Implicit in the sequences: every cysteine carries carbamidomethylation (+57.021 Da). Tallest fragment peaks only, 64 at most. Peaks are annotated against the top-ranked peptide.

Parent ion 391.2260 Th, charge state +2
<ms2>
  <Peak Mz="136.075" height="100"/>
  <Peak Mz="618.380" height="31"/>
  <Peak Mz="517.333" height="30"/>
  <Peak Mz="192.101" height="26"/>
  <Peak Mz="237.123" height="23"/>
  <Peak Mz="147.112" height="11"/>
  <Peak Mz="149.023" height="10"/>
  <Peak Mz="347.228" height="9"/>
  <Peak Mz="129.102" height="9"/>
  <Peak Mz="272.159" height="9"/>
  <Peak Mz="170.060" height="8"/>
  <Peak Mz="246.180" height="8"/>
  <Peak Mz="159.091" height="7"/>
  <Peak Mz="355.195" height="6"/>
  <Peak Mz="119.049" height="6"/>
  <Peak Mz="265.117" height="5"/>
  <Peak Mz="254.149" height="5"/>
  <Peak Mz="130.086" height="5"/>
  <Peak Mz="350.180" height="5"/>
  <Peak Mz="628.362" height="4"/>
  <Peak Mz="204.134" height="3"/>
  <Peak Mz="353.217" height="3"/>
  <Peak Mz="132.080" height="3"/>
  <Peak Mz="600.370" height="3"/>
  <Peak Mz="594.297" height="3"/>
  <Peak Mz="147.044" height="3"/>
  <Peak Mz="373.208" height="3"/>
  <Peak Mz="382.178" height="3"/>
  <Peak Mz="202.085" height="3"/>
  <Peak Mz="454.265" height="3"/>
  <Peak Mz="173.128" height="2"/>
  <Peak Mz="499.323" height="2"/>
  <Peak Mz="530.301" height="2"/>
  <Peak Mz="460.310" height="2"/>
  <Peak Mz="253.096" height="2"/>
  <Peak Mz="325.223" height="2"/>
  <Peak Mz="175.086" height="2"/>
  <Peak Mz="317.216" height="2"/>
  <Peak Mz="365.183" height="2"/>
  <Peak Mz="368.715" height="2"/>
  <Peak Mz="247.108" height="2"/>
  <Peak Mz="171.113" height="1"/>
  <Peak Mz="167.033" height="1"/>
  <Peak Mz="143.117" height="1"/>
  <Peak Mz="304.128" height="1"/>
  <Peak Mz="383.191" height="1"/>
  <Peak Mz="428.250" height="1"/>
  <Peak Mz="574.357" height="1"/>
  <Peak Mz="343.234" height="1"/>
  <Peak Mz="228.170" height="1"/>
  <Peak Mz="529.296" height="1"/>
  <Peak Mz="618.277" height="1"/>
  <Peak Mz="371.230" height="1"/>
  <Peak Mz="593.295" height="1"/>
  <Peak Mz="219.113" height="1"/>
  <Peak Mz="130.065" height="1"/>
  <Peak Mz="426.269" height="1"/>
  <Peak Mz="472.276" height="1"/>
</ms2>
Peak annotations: y1+ (147.112); y2+ (246.180); y3+ (347.228); y4+ (460.310); y5+ (517.333); y6+ (618.380); b2+ (265.117); y1-H2O+ (129.102); y1-NH3+ (130.086); y2-H2O+ (228.170); y5-H2O+ (499.323); y6-H2O+ (600.370); b2-H2O+ (247.108); b3-H2O+ (304.128); a2+ (237.123); int. GL-CO (143.117); int. GL (171.113); int. TGL-H2O (254.149); int. TGL (272.159); int. GLTV (371.230); int. TGLT (373.208); imm. Y (136.075)
Top hit: YTGLTVK (confidence 0.99)
PTMs: none
Elemental formula: C36H60N8O11
Monoisotopic mass: 780.4382 Da
Share of listed intensity explained: 68%
Cleavages seen: 6 of 6
Precursor neutral mass: 780.437 Da

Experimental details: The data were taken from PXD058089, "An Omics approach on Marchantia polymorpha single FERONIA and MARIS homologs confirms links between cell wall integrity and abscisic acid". The sample was prepared from Marchantia polymorpha. The sample: run type: fraction series; material: thallus with rhizoids; pooled conditions: Tak-1, Tak-2, Mpfer-1, Mpmri-1; extract: strong cation exchange fractionation; fraction: SCX fraction 5. Digestion of the proteins employed trypsin. Run on Q Exactive Plus, fragmented with HCD.